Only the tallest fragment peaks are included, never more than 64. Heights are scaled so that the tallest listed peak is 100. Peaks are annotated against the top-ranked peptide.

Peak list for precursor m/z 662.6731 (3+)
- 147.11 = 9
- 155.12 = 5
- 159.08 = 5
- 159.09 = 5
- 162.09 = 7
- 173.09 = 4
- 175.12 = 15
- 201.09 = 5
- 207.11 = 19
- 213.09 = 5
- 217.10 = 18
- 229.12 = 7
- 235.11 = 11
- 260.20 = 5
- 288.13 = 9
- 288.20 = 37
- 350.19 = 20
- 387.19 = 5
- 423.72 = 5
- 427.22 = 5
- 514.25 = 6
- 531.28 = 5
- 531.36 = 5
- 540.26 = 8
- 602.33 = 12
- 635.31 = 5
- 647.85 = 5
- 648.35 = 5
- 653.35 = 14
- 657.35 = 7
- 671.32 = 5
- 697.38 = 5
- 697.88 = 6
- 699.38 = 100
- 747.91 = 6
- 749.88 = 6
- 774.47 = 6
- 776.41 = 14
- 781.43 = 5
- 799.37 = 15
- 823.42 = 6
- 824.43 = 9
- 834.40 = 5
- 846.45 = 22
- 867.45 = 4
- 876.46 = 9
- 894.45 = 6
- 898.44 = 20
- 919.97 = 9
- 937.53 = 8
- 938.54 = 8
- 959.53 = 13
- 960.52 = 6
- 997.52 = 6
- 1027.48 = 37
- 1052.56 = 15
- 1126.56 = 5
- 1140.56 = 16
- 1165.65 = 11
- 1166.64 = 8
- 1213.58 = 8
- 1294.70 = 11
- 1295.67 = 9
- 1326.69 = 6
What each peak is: y1 147.11, y2 260.20, y5 531.36, y7 774.47, y8 937.53, y9 1052.56, y10 1165.65, y11 1294.70, y11^2+ 647.85, y12^2+ 697.38, y13^2+ 747.91, y14^2+ 776.41, y16^2+ 876.46, y17^2+ 919.97, b2 235.11, y16-H2O^2+ 867.45, b2-H2O 217.10, b3-H2O 288.13, a2 207.11, int. EGTV 387.19, y11^2+ isotope 648.35, y12^2+ isotope 697.88
Shortlist:
1) FSAEGTVEIDYKDTAVLK [0.99]
Modifications: none; Error: -0.9 ppm; Matched intensity: 28%; Bonds covered: 13 of 17; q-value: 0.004; Neutral mass: 1984.997 Da

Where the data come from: Recorded for this sample: organism: unclassified Chromatiaceae bacterium; strain: isolate SS13; material: cells. Protein cleavage by trypsin. The peptides were measured on Q Exactive HF.